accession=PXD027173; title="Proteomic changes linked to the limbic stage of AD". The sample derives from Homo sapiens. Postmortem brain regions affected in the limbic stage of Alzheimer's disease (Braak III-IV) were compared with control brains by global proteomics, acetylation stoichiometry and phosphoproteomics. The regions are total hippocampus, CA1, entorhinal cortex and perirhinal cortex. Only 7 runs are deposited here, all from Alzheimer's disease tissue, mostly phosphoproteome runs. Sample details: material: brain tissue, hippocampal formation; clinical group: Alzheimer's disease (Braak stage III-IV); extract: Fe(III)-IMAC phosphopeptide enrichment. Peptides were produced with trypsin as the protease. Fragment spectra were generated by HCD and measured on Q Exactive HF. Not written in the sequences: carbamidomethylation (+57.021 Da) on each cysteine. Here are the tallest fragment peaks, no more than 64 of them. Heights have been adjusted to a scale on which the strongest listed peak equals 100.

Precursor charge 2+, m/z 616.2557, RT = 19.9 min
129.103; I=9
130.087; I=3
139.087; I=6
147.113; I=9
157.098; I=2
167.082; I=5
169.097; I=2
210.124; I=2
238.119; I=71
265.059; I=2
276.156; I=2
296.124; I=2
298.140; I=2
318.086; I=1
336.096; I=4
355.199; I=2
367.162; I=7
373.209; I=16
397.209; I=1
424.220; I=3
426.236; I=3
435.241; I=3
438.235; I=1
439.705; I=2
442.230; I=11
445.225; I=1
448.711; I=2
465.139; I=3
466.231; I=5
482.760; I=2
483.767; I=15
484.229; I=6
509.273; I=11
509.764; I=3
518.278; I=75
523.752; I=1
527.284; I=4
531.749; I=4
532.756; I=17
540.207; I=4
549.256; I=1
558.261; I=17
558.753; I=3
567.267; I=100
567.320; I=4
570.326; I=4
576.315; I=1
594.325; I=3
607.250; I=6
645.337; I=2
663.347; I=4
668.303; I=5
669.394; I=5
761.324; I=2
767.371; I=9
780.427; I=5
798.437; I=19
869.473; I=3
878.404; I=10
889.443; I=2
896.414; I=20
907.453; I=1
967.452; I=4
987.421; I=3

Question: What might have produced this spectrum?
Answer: S(ph)PAEVKS(ph)PEK (very strong)

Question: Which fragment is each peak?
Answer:
ion	m/z
y1+ +K	147.113
y2+ +E	276.156
y3+ +P	373.209
y4+ +S(ph)	540.207
y5+ +K	668.303
y6+ +V	767.371
y7+ +E	896.414
y7++	448.711
y8+ +A	967.452
y8++	484.229
y9++ +P	532.756
b2+ +S(ph)P	265.059
b3+ +A	336.096
b4+ +E	465.139
y1-H2O+	129.103
y1-NH3+	130.087
y3-H2O+	355.199
y4-H3PO4+	442.230
y5-H3PO4+	570.326
y6-H3PO4+	669.394
y7-H3PO4+	798.437
y7-H2O+	878.404
y7-H2O++	439.705
y8-H3PO4+	869.473
y8-H3PO4++	435.241
y9-H3PO4++	483.767
y9-H2O++	523.752
b2-H3PO4+	167.082
b3-H3PO4+	238.119
b3-H2O+	318.086
b4-H3PO4+	367.162
b5-H3PO4+	466.231
b6-H3PO4+	594.325
b7-H3PO4+	761.324
b9-H3PO4+	987.421
parent-H3PO4++	567.267
parent-H2O++	607.250
int(PA)	169.097
int(PAE)	298.140
int(PAEV)	397.209

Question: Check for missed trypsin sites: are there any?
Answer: The chain stayed uncut after K6, which makes 1.

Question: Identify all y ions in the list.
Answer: y1, y2, y3, y4, y5, y6, y7, y8 and y9.

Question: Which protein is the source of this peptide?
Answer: Neurofilament heavy polypeptide (NEFH, P12036), residues 540 to 549.